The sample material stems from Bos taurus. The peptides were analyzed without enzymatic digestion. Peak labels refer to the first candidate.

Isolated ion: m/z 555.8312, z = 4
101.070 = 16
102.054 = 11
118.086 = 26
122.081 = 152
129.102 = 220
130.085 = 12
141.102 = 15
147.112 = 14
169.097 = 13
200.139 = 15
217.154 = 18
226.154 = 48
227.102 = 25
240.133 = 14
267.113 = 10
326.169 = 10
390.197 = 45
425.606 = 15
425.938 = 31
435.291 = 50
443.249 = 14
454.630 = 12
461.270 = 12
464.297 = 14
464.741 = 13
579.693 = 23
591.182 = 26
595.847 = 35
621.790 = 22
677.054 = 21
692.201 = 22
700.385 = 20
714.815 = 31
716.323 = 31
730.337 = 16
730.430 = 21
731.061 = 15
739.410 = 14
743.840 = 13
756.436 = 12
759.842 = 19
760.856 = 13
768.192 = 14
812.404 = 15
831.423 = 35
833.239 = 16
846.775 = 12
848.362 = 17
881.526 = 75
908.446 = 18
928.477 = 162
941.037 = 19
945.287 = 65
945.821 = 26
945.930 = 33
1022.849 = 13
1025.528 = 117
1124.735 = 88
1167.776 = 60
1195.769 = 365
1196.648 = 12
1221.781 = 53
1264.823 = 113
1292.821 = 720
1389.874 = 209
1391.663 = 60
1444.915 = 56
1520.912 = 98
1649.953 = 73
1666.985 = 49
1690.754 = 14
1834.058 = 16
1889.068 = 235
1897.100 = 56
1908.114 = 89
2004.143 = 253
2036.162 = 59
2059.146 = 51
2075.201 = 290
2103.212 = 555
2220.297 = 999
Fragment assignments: {"y1 +V": 118.086, "y2 +V": 217.154, "y4 +PE": 443.249, "y6 +EK": 700.385, "y7 +M": 831.423, "y8 +P": 928.477, "y8^2": 464.741, "y9 +P": 1025.528, "b9": 1124.735, "b10 +A": 1195.769, "b11 +P": 1292.821, "b12 +P": 1389.874, "b13 +M": 1520.912, "b14 +E": 1649.953, "b17 +KPE": 2004.143, "b18 +V": 2103.212, "a10": 1167.776, "a11": 1264.823, "p": 2220.297, "internal AP-CO": 141.102, "internal AP": 169.097, "internal KA": 200.139, "internal KP": 226.154, "internal PE": 227.102, "internal PEV": 326.169, "Imm-E": 102.054}
Call: KRLRKAKKDAPPMEKPEVV
ID confidence: almost certain
Also possible: n/a
Mods: none; Molecular formula: C98H174N30O26S; Intensity explained: 64%; Backbone bonds with an ion: 9 of 18; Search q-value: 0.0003; Neutral mass: 2219.296 Da; Residues the ladder does not order: K1-D9, P16-E17